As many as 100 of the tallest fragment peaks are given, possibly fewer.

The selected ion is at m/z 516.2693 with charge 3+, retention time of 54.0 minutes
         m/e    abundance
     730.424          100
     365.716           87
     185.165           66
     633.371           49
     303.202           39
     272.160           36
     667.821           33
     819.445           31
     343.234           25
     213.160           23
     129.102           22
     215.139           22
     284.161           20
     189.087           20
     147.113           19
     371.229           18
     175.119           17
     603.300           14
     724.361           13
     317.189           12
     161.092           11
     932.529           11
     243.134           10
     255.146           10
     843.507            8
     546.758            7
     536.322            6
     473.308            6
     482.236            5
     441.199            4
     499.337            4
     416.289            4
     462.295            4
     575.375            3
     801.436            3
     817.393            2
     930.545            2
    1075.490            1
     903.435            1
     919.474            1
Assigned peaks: y1 175.12, y8^2 482.24, y9^2 546.76, y10^2 603.30, y11^2 667.82, y12^2 724.36, b2 213.16, y7-NH3 817.39, y9-NH3 1075.49, a2 185.17, int LGT 272.16
ID: VLELEECLGTRER
How sure: very strong
Error: +2.6 ppm | Explained intensity: 28% | Backbone bonds with an ion: 6 of 12 | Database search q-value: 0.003
Probable second peptide in the scan: TSLPPTFIR [z=2] - b2 189.09, y4 536.32, y5 633.37, y6 730.42, y7 843.51, y8 930.55

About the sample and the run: The sample was obtained from Mus musculus. Protein digestion was performed with trypsin. Instrument: Q Exactive HF-X (fragmentation by HCD).